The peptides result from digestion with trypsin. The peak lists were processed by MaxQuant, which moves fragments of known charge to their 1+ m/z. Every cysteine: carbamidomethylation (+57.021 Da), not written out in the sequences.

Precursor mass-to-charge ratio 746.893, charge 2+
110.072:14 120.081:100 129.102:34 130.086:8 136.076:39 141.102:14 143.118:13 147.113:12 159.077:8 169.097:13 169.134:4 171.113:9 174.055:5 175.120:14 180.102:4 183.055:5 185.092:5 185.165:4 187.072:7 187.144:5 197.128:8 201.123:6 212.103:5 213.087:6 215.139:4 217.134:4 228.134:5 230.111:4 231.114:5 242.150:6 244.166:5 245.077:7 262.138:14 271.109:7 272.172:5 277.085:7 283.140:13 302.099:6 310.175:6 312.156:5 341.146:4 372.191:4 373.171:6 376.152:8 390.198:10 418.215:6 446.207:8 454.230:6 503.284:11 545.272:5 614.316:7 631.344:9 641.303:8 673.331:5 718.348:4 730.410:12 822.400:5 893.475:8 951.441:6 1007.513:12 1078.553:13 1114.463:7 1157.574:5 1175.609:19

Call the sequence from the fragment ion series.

Precursor m/z 746.893 at 2+ works out to 1491.771 Da neutral mass.

We read the y series from the C-terminus, starting from water plus a proton (19.018):
y1 147.113: +128.095 = K
y2 262.138: +115.025 = D
y3 390.198: +128.060 = Q
y4 503.284: +113.086 = L/I
y5 631.344: +128.060 = Q
y6 730.410: +99.066 = V
y7 893.475: +163.065 = Y
y8 1007.513: +114.038 = N
y9 1078.553: +71.040 = A
y10 1175.609: +97.056 = P
Taking the last y ion from MH+ leaves 317.17 = a gap, left open

The steps fix <gap 317.17>PANYVQLQDK, where a mass stands for residues that they leave open. I and L are not distinguished.

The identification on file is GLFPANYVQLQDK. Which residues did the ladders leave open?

317.17: GLF, 317.174 by calculation
Peptide mass: 1491.772 Da (calculated).

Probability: 0.99
Ions assigned:
immonium F: 120.08
immonium Y: 136.08
y1-H2O: 129.10
y10: 1175.61
y2: 262.14
internal PA-CO: 141.10
a2: 143.12
internal PAN: 283.14
internal PA: 169.10
y9: 1078.55
y8: 1007.51
y1: 147.11
y6: 730.41
y4: 503.28
y3: 390.20
b2: 171.11
y5: 631.34
y7: 893.48
internal PANY: 446.21
y1-NH3: 130.09
y5-NH3: 614.32
y3-NH3: 373.17
internal QL: 242.15
internal VQ: 228.13
internal PANYV: 545.27
internal PANYVQ: 673.33
y3-H2O: 372.19